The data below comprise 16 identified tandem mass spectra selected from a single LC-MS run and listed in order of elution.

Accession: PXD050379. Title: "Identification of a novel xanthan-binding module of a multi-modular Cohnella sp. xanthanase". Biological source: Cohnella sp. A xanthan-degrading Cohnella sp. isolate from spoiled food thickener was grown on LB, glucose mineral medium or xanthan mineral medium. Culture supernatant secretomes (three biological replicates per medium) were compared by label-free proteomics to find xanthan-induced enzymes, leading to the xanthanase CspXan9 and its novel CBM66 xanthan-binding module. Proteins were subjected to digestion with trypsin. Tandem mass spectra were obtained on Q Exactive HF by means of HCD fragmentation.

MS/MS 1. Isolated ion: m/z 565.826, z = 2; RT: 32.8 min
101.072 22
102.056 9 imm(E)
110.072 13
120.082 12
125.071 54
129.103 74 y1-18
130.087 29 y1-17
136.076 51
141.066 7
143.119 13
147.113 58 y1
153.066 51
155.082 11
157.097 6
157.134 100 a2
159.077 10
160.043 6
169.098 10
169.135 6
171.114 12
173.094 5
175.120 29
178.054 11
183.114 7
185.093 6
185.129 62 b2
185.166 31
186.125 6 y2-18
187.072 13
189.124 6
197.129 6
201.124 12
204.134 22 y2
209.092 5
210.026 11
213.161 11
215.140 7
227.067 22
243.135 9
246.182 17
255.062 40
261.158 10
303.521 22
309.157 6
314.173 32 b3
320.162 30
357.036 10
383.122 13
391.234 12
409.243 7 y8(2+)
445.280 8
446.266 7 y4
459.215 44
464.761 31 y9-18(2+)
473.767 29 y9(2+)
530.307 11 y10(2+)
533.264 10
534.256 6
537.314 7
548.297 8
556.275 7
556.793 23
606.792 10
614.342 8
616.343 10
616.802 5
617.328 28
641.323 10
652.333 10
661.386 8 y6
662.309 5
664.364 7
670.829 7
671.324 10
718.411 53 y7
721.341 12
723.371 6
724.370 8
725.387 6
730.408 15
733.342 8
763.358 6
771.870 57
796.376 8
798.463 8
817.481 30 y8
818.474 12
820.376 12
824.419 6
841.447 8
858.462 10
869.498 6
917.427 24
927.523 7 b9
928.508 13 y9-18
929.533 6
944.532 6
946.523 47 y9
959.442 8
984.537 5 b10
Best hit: AIEVGSKLEGK [0.99]
Chemical formula: C49H87N13O17 | Bond coverage: 8 of 10 | Order not shown by the fragments: S6-K7, L8-E9

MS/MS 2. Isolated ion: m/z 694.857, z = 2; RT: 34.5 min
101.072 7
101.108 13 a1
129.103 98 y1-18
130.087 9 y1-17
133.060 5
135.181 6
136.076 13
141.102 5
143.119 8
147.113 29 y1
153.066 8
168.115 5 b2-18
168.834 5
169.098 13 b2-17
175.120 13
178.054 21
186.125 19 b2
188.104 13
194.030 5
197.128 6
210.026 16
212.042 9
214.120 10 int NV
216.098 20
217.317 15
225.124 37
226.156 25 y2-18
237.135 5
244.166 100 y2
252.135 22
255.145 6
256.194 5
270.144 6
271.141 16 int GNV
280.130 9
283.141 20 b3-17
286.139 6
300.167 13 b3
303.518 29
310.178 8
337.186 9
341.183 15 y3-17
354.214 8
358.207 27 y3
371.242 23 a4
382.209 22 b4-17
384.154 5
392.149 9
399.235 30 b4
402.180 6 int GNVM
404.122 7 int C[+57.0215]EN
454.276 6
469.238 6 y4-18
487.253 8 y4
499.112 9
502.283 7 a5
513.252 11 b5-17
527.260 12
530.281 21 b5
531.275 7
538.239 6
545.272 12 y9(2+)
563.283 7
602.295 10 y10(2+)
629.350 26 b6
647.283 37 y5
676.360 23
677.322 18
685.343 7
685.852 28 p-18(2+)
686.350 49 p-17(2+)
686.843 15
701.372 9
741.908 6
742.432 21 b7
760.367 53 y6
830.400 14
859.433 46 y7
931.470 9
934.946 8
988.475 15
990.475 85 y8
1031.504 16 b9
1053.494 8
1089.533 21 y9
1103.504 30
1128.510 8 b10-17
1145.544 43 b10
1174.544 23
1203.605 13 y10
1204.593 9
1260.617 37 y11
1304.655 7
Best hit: KGNVMVIC[+57.0215]ENPK [0.99]
Chemical formula: C58H101N17O18S2 | Bond coverage: 11 of 11 | Order not shown by the fragments: none

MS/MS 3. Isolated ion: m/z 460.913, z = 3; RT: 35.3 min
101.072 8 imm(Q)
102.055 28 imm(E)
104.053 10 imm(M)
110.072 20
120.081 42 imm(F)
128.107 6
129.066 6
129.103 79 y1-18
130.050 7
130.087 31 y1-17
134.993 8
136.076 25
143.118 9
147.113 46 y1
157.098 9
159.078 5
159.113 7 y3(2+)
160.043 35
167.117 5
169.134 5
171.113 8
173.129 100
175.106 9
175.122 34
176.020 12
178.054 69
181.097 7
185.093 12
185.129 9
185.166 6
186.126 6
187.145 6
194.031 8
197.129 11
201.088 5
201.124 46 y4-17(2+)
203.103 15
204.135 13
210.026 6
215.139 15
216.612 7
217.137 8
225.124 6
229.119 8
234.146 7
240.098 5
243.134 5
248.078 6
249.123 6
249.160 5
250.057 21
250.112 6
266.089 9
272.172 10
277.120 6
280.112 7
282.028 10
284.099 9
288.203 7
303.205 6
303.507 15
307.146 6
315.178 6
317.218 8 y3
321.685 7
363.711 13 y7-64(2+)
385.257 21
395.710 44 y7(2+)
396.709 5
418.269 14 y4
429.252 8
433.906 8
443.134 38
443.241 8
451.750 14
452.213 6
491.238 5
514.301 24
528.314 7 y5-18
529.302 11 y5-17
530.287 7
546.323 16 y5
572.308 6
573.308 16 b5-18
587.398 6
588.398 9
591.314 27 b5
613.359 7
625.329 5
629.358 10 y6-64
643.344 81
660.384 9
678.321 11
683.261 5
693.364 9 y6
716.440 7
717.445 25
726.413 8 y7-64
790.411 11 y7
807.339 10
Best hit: KSVFEPM[+15.9949]QTGIK [0.98]
Chemical formula: C61H101N15O19S | Bond coverage: 6 of 11 | Order not shown by the fragments: K1-E5, G10-I11

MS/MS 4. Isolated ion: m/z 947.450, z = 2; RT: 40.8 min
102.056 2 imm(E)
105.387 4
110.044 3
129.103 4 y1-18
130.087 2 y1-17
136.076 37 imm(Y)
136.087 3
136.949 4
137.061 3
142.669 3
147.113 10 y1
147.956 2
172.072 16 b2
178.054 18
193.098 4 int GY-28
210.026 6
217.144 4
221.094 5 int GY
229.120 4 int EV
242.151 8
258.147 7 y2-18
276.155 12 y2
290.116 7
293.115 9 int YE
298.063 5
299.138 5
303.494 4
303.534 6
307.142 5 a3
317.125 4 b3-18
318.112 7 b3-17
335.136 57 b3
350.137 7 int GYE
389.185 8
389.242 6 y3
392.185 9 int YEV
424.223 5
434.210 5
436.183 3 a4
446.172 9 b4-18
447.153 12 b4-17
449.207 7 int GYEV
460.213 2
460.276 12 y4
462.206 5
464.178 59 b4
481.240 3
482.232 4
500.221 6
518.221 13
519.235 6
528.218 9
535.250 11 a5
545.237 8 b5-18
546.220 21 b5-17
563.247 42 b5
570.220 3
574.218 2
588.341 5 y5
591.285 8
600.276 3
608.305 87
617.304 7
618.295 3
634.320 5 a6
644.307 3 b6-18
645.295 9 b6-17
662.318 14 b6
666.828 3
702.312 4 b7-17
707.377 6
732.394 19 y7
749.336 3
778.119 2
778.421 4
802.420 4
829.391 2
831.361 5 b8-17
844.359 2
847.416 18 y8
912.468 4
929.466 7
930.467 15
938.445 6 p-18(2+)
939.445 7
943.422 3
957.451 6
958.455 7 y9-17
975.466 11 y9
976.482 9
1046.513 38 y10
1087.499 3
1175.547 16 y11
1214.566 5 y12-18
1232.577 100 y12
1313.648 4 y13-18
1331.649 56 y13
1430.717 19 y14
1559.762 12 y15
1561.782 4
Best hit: NGYEVVGEAQDGSQAIEK [0.99]
Chemical formula: C79H124N22O32 | Bond coverage: 15 of 17 | Order not shown by the fragments: N1-G2, G12-S13

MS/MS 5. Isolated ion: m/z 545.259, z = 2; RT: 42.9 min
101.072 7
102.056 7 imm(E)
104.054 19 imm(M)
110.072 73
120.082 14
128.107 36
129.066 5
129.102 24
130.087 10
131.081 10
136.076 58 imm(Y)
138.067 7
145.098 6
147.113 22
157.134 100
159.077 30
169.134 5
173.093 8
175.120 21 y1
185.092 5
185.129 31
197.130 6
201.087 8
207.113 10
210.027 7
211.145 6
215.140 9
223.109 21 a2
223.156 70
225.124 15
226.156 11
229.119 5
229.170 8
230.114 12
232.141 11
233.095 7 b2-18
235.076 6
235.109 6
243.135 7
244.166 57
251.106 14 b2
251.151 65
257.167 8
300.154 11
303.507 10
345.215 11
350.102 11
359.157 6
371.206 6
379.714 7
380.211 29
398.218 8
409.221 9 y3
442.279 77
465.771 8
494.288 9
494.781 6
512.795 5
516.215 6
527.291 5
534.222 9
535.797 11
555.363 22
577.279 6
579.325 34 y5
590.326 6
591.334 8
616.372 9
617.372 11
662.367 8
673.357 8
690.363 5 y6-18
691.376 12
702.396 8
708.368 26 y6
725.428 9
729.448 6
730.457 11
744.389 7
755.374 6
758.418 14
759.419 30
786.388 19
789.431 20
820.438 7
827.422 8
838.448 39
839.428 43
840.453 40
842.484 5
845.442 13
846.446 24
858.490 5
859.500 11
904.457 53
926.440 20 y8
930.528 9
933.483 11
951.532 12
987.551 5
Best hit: YSMEGIAYR [0.90]
Chemical formula: C48H72N12O15S | Bond coverage: 6 of 8 | Order not shown by the fragments: G5-I6, A7-Y8

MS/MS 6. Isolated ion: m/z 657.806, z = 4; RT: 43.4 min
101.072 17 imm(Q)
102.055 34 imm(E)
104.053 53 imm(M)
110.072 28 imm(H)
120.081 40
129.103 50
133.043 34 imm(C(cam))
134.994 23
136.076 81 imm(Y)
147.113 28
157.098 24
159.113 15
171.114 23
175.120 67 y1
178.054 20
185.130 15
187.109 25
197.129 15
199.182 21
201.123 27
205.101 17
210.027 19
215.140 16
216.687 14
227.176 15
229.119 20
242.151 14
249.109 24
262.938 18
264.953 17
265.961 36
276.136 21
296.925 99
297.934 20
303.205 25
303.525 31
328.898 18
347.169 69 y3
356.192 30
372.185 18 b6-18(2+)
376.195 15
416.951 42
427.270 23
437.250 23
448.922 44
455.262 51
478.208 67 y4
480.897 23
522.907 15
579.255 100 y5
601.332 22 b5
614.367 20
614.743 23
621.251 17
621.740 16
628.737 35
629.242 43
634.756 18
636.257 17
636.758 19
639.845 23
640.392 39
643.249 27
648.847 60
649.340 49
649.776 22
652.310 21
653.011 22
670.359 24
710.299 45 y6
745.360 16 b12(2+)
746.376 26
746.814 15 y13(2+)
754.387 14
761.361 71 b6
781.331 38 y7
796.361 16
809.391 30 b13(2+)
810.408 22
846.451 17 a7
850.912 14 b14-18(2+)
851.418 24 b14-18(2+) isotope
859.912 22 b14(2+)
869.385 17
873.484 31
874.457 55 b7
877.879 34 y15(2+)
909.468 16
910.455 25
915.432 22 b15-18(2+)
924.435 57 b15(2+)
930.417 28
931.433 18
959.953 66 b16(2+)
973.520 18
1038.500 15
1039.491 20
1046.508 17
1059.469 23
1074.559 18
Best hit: RLETTC[+57.0215]IYVTHDQTEAMTMGDR [0.99]
Chemical formula: C107H174N32O39S3 | Bond coverage: 13 of 21 | Order not shown by the fragments: R1-T5, Y8-V9, T10-D12, G20-D21

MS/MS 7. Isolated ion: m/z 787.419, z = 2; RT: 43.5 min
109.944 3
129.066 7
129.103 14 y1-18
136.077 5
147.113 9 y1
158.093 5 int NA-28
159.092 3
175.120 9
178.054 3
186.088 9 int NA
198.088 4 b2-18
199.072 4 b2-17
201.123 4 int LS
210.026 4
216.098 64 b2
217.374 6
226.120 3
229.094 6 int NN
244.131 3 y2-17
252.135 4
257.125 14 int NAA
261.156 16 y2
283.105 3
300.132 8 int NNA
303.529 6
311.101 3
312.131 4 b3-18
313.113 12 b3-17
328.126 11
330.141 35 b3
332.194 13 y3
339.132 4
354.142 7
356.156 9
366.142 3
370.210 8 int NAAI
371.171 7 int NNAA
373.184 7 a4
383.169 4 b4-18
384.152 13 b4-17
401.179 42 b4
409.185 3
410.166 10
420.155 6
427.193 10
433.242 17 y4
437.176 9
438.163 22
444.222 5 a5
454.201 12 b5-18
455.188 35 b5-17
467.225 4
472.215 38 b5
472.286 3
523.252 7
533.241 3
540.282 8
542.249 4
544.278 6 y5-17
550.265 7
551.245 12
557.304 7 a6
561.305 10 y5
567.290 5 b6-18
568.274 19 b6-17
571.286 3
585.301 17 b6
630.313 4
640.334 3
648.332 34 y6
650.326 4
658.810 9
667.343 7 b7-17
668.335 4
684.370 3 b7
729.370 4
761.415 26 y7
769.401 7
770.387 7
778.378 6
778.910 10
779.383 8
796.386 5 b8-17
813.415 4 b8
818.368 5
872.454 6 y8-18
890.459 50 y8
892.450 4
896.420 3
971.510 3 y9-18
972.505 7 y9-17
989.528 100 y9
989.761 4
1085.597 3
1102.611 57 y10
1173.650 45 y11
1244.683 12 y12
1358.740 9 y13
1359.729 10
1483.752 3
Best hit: TNNAAIVELSQTANK [0.98]
Chemical formula: C65H112N20O25 | Bond coverage: 13 of 14 | Order not shown by the fragments: T1-N2

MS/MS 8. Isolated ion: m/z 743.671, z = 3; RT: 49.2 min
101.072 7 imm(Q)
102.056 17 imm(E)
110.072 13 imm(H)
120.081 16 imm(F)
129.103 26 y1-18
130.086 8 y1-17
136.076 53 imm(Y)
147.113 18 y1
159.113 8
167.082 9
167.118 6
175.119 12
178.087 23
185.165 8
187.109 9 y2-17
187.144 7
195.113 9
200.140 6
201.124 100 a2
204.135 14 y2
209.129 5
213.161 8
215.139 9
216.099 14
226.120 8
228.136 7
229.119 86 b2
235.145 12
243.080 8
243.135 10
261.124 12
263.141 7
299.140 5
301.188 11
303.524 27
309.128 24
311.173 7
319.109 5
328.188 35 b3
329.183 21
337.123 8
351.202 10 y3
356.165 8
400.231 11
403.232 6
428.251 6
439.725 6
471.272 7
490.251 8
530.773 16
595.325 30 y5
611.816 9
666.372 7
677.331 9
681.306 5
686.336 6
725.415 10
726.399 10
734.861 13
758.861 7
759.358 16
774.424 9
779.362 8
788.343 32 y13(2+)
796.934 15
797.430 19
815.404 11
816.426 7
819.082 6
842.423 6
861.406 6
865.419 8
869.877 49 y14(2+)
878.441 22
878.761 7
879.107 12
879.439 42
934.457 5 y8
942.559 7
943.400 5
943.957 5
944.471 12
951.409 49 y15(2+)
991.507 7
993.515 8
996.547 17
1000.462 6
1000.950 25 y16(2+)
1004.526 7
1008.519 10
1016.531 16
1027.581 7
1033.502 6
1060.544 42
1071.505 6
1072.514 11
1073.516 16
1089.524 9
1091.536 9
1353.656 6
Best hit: DIVYYSQC[+57.0215]EHHMAPFFGK [0.99]
Chemical formula: C102H141N25O28S2 | Bond coverage: 9 of 17 | Order not shown by the fragments: D1-I2, S6-H10, H11-A13, P14-F15

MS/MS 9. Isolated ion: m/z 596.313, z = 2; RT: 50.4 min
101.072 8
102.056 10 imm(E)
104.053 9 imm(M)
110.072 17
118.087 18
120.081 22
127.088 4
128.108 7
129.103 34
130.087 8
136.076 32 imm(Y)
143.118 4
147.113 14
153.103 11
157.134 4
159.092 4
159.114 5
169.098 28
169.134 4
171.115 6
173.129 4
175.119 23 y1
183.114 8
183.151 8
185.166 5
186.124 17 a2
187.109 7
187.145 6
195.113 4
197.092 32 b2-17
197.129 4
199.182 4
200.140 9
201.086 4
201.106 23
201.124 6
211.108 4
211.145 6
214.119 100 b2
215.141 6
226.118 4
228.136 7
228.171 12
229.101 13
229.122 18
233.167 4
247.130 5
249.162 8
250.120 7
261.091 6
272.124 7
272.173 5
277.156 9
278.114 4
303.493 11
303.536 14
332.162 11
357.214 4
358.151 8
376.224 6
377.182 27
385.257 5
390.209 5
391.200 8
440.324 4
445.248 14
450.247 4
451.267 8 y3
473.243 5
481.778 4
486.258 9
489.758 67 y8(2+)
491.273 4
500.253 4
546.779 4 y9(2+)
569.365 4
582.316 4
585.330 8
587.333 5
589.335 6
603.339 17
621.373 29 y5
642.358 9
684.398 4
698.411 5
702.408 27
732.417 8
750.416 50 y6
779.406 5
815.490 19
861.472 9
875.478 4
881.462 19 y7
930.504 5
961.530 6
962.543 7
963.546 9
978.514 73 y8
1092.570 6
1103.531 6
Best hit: VNPMEGIYIR [0.99]
Chemical formula: C53H86N14O15S | Bond coverage: 7 of 9 | Order not shown by the fragments: G6-I7, Y8-I9

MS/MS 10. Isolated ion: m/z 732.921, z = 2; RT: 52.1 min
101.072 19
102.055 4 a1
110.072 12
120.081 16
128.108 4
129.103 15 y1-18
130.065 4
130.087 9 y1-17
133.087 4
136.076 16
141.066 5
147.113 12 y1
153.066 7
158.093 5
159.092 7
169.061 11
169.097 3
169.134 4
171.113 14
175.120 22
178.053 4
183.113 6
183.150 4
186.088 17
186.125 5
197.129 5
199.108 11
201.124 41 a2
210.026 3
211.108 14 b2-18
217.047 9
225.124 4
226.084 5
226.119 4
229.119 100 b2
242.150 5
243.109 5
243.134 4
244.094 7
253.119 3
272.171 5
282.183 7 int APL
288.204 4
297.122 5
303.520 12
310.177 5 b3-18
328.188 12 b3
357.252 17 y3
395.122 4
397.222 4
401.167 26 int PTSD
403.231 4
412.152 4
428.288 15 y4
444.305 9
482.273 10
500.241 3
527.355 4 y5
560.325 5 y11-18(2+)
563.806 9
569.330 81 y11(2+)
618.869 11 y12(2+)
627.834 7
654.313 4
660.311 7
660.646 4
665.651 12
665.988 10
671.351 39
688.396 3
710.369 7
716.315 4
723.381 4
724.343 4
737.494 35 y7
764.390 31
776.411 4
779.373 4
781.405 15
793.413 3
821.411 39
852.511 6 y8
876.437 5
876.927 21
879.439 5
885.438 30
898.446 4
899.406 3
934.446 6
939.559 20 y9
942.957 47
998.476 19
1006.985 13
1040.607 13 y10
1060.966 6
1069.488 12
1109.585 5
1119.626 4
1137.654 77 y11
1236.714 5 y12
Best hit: EVVPTSDPLVAPLK [0.99]
Chemical formula: C67H113N15O21 | Bond coverage: 10 of 13 | Order not shown by the fragments: E1-V2, P8-L9, P12-L13

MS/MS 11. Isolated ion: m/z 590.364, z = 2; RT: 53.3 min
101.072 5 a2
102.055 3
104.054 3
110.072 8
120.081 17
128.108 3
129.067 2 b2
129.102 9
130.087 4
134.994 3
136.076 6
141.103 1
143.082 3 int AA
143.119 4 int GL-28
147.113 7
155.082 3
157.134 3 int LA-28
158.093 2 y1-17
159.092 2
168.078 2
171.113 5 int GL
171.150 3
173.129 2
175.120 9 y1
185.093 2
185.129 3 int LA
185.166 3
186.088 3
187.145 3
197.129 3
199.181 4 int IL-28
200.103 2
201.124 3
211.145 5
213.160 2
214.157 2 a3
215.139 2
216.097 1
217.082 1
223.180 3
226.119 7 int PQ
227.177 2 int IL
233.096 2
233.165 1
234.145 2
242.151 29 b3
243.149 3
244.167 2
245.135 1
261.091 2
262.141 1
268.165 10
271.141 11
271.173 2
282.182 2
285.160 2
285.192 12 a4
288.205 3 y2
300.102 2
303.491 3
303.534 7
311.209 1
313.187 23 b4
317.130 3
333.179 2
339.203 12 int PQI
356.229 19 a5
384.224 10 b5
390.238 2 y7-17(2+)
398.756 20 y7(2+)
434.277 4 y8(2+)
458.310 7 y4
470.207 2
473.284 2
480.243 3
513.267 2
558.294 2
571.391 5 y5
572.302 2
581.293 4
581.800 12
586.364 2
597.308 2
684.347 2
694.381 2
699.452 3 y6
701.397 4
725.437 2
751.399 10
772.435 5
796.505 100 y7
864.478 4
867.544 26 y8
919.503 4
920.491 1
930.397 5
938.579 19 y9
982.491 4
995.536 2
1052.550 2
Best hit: AGLAAPQIGILR [0.99]
Chemical formula: C53H94N16O14 | Bond coverage: 9 of 11 | Order not shown by the fragments: A1-G2, G9-I10

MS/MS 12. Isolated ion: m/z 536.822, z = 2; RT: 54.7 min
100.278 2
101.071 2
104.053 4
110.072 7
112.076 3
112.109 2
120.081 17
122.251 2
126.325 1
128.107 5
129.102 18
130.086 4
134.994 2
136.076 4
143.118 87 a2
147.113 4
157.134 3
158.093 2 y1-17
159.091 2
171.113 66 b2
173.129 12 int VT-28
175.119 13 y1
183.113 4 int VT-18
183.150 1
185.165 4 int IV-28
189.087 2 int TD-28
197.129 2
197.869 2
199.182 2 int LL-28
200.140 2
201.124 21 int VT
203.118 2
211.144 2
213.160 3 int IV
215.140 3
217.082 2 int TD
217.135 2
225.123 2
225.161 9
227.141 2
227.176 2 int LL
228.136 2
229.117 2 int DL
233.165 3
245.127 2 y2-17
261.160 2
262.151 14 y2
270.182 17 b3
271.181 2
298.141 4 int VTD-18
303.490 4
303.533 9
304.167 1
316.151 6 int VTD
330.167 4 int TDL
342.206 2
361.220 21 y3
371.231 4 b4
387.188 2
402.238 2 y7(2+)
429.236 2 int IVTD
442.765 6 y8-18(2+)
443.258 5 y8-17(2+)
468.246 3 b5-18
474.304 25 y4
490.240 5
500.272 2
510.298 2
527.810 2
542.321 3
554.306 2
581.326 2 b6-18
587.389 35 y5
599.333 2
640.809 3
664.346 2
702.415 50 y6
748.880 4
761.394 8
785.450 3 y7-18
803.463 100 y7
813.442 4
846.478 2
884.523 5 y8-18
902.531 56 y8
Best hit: GIVTDLLVSR [0.95]
Chemical formula: C47H85N13O15 | Bond coverage: 8 of 9 | Order not shown by the fragments: G1-I2

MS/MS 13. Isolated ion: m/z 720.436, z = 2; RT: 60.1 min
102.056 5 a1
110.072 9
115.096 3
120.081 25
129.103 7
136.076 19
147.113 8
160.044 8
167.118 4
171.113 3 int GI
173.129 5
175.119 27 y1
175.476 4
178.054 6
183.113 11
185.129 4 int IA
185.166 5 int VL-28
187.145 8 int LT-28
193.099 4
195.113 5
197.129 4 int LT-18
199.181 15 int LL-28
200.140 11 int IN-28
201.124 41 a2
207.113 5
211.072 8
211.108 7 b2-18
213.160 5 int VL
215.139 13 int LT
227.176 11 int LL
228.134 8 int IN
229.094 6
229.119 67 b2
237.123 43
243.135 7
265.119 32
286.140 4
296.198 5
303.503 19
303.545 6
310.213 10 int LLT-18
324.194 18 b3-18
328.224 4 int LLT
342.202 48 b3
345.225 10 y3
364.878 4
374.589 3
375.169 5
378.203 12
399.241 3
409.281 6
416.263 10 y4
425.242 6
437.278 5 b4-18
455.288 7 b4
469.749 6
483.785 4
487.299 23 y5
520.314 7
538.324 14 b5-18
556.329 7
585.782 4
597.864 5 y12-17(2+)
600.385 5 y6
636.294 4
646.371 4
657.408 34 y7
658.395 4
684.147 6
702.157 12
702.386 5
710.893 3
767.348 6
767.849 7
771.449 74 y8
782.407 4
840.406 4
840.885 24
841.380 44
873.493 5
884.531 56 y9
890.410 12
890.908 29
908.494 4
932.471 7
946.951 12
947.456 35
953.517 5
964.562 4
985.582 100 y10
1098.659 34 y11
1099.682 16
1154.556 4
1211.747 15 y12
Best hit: EVLLTINGIAAGLR [0.99]
Chemical formula: C64H114N18O19 | Bond coverage: 11 of 13 | Order not shown by the fragments: E1-V2, G12-L13

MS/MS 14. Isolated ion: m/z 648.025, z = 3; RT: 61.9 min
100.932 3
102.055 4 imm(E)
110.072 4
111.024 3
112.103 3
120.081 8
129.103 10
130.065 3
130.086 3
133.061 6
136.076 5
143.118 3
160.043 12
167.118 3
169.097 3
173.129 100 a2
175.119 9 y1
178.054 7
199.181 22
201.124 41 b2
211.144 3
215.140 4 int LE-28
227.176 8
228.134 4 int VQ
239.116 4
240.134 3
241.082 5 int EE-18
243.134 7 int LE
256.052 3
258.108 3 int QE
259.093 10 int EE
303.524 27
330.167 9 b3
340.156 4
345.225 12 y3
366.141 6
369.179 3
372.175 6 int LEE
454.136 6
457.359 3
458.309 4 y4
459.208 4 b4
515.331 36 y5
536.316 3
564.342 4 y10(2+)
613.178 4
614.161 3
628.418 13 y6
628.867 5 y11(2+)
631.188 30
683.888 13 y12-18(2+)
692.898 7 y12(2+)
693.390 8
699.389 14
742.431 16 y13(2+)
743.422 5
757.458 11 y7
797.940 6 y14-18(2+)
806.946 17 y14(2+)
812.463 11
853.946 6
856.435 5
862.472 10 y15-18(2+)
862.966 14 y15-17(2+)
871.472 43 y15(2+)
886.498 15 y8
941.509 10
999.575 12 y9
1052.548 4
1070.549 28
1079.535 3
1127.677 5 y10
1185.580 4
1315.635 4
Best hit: SLEEVQEKLEELGLGLR [0.99]
Chemical formula: C84H144N22O30 | Bond coverage: 14 of 16 | Order not shown by the fragments: S1-L2, G15-L16

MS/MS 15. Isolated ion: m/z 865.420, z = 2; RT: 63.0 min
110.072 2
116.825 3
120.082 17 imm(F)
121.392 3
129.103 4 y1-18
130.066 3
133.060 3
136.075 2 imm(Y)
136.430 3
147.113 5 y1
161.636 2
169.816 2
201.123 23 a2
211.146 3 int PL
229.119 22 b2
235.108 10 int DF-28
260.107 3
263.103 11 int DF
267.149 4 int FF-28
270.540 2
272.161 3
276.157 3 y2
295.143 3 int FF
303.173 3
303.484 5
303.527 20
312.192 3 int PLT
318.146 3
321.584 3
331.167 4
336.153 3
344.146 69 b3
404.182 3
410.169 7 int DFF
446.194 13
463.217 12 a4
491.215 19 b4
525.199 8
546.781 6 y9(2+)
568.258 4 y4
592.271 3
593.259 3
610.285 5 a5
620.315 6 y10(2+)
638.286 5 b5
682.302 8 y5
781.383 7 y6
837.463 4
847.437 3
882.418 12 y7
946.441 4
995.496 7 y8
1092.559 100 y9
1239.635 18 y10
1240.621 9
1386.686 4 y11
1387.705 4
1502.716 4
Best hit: DLDFFPLTVNYEEK [0.99]
Chemical formula: C81H116N16O26 | Bond coverage: 11 of 13 | Order not shown by the fragments: D1-L2, Y11-E12

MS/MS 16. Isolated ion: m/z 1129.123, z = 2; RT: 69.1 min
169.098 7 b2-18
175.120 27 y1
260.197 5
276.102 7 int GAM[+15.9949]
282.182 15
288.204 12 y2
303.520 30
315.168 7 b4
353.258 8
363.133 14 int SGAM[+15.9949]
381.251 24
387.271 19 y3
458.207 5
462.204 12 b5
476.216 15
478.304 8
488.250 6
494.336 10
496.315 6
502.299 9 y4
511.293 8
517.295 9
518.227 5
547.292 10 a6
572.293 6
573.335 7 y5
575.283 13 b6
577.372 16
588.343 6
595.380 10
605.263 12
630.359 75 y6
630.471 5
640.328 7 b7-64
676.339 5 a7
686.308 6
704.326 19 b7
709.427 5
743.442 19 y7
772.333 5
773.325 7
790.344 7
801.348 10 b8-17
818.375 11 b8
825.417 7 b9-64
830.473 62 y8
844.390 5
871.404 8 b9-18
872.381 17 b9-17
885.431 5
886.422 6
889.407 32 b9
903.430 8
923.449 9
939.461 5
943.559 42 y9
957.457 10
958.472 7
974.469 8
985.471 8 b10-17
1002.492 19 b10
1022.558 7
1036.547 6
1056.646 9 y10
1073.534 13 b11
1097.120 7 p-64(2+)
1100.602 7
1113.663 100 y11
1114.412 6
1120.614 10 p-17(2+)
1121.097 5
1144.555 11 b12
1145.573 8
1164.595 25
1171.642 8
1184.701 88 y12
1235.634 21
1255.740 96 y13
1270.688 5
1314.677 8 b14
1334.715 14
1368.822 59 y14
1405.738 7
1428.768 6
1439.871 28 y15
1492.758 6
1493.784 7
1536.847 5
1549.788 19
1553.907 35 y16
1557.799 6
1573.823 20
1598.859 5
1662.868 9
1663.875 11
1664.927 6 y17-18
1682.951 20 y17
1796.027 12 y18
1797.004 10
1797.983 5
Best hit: VSGAM[+15.9949]LENALAAGLLSIGADVIR [0.99]
Chemical formula: C97H169N27O32S | Bond coverage: 19 of 22 | Order not shown by the fragments: V1-A4